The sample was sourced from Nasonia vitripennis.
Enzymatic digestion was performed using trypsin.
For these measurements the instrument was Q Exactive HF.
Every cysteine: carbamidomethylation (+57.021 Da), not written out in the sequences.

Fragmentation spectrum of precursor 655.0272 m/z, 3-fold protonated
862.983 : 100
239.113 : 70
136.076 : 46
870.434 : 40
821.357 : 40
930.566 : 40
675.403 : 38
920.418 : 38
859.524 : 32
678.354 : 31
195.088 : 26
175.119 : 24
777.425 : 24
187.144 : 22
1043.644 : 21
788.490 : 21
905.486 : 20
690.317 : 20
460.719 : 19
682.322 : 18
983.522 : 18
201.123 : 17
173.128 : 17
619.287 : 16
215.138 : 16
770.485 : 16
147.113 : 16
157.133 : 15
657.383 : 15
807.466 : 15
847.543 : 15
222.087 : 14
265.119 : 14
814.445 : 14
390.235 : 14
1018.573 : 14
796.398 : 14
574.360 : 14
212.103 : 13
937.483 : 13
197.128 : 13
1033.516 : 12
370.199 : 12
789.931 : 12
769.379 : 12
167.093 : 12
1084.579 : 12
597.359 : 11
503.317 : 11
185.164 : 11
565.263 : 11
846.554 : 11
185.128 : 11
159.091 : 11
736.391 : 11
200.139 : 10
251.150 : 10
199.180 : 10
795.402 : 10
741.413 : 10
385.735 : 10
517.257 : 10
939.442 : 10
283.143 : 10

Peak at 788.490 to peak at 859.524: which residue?
For a gap of 71.034, the match is alanine (A), with residue mass 71.037.

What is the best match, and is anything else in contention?
THPPAGEMVLAAITALKDK (99%)

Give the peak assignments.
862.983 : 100 [y17++]
239.113 : 70 [b2+]
136.076 : 46 [?]
870.434 : 40 [?]
821.357 : 40 [b8+]
930.566 : 40 [y9+]
675.403 : 38 [y6+]
920.418 : 38 [b9+]
859.524 : 32 [y8+]
678.354 : 31 [?]
195.088 : 26 [?]
175.119 : 24 [?]
777.425 : 24 [?]
187.144 : 22 [IT-CO internal]
1043.644 : 21 [y10+]
788.490 : 21 [y7+]
905.486 : 20 [?]
690.317 : 20 [b7+]
460.719 : 19 [b9++]
682.322 : 18 [?]
983.522 : 18 [?]
201.123 : 17 [?]
173.128 : 17 [?]
619.287 : 16 [?]
215.138 : 16 [IT internal]
770.485 : 16 [y7-H2O+]
147.113 : 16 [y1+]
157.133 : 15 [LA-CO internal]
657.383 : 15 [y6-H2O+]
807.466 : 15 [?]
847.543 : 15 [?]
222.087 : 14 [?]
265.119 : 14 [?]
814.445 : 14 [y16++]
390.235 : 14 [y3+]
1018.573 : 14 [?]
796.398 : 14 [?]
574.360 : 14 [y5+]
212.103 : 13 [?]
937.483 : 13 [?]
197.128 : 13 [IT-H2O internal]
1033.516 : 12 [b10+]
370.199 : 12 [?]
789.931 : 12 [?]
769.379 : 12 [?]
167.093 : 12 [?]
1084.579 : 12 [?]
597.359 : 11 [?]
503.317 : 11 [y4+]
185.164 : 11 [?]
565.263 : 11 [?]
846.554 : 11 [?]
185.128 : 11 [LA internal]
159.091 : 11 [?]
736.391 : 11 [?]
200.139 : 10 [?]
251.150 : 10 [?]
199.180 : 10 [?]
795.402 : 10 [?]
741.413 : 10 [?]
385.735 : 10 [y7-H2O++]
517.257 : 10 [b10++]
939.442 : 10 [?]
283.143 : 10 [?]

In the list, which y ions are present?
y1, y3, y4, y5, y6, y7, y8, y9, y10, y16 and y17.

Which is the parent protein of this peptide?
H15 domain-containing protein (A0A7M7G6K8), residues 38 to 56; the same sequence is also encoded elsewhere (other genes: 1).

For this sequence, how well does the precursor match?
Calculated m/z: 655.0276; error: -0.5 ppm.